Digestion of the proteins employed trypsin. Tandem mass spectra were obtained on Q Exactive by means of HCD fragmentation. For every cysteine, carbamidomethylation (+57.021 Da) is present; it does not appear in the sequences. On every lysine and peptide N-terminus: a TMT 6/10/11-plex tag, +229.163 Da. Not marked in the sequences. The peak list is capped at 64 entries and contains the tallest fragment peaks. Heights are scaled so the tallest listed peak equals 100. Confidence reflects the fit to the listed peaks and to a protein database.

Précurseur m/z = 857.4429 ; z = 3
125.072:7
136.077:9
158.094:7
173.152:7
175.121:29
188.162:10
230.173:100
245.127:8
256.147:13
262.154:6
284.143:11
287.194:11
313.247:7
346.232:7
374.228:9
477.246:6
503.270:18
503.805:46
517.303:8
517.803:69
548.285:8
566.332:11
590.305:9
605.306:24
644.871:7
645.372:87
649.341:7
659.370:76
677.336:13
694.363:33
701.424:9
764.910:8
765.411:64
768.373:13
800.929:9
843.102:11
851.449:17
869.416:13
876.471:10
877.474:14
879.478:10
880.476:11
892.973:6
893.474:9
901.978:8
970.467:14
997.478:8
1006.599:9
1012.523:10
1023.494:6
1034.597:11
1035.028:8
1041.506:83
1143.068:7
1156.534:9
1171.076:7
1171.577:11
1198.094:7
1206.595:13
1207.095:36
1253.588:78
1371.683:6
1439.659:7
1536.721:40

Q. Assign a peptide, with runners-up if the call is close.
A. GSESSKPWPDATTYGAGSASR
Match probability: 0.99

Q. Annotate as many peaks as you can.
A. {"immonium Y": 136.077, "y1-NH3": 158.094, "y1": 175.121, "whole tag": 230.173, "y2-NH3": 245.127, "int. PW-CO": 256.147, "y2": 262.154, "int. PW": 284.143, "b1": 287.194, "a2": 346.232, "b2": 374.228, "y5": 477.246, "b3": 503.270, "b6++": 517.803, "y6": 548.285, "b7++": 566.332, "b4": 590.305, "y7": 605.306, "a5": 649.341, "b8++": 659.370, "b5": 677.336, "b10++": 765.411, "y8": 768.373, "b11++": 800.929, "b12++": 851.449, "y9": 869.416, "b13-H2O++": 892.973, "b13-H2O++ isotope": 893.474, "b13++": 901.978, "y10": 970.467, "a6": 1006.599, "y11-H2O": 1023.494, "b6": 1034.597, "y11": 1041.506, "y12": 1156.534, "y13": 1253.588, "y14": 1439.659, "y15": 1536.721}

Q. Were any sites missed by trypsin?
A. The peptide contains none.

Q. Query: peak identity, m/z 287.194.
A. Ion: b1. m/z: 287.194. Corresponds to the first residue (G), charge 1+.

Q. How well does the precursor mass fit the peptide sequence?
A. Error in ppm: +9.9 (calculated m/z 857.4344).